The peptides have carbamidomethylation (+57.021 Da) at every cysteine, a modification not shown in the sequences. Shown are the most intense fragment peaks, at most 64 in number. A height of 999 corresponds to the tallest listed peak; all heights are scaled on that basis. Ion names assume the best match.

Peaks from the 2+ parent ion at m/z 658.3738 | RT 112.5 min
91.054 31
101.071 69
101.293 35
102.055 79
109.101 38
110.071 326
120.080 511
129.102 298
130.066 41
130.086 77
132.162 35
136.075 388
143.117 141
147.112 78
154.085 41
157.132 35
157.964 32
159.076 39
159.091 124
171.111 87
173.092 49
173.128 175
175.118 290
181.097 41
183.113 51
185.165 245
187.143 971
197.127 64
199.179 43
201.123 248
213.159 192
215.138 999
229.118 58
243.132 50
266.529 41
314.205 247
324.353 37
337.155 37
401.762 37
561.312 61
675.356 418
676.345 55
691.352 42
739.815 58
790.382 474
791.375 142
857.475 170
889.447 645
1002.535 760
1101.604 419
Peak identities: 175.118: y1 +R, 561.312: y4 +WSL, 675.356: y5 +N, 790.382: y6 +D, 889.447: y7 +V, 1002.535: y8 +L, 1101.604: y9 +V, 215.138: b2 +TL, 314.205: b3 +V, 197.127: b2-H2O, 187.143: a2, 173.128: int SL-CO, 183.113: int SL-H2O, 185.165: int LV-CO, 201.123: int SL, 213.159: int LV, 159.091: imm. W
Peptide call: TLVLVDNWSLR - 0.99
PTMs: none
Molecular formula: C60H98N16O17
Precursor mass error: +2.6 ppm
Share of listed intensity explained: 66%
Cleavages seen: 7 of 10
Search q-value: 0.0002
Observed mass: 1314.733 Da

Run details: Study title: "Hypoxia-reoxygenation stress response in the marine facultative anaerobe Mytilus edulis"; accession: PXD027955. Sample source (organism): Mytilus edulis. Recorded for this sample: material: digestive gland mitochondria; extract: phosphoprotein enrichment; treatment: normoxic control. enzyme=trypsin. Source instrument: Q Exactive.